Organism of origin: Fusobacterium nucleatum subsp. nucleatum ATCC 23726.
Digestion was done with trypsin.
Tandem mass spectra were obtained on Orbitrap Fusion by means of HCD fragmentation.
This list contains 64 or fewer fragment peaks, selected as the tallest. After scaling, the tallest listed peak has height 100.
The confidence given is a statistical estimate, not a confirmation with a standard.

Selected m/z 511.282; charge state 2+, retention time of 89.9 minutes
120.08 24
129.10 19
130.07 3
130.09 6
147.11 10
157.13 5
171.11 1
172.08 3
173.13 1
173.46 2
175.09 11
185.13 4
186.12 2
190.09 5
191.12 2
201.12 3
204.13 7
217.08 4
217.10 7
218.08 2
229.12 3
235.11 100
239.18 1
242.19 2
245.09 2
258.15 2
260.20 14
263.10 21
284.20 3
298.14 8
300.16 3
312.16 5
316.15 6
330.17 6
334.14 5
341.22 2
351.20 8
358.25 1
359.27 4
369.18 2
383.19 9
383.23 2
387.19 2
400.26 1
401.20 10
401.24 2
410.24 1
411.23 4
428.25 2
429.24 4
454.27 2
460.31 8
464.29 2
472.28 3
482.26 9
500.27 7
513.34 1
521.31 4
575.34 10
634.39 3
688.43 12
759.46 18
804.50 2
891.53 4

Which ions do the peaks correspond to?
235.11 = a2, 120.08 = immonium F, 263.10 = b2, 129.10 = y1-18, 759.46 = y7, 260.20 = y2, 688.43 = y6, 147.11 = y1, 401.20 = int. AIDT, 575.34 = y5, 298.14 = int. DTV-18, 460.31 = y4, 130.09 = y1-17, 330.17 = int. IDT, 316.15 = int. DTV, 157.13 = int. AI-28, 334.14 = b3, 312.16 = int. IDT-18, 359.27 = y3, 185.13 = int. AI, 429.24 = int. IDTV, 217.08 = int. DT, 300.16 = int. AID, 201.12 = int. TV, 229.12 = int. ID, 245.09 = b2-18, 242.19 = y2-18, 173.13 = int. TV-28

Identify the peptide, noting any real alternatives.
DFAIDTVIK
Assignment confidence: confident
Likely co-fragmented peptide: KSGILGLFGK (2+, m/z 510.32): 204.13 = y2, 351.20 = y3, 464.29 = y4, 521.31 = y5, 634.39 = y6, 804.50 = y8, 891.53 = y9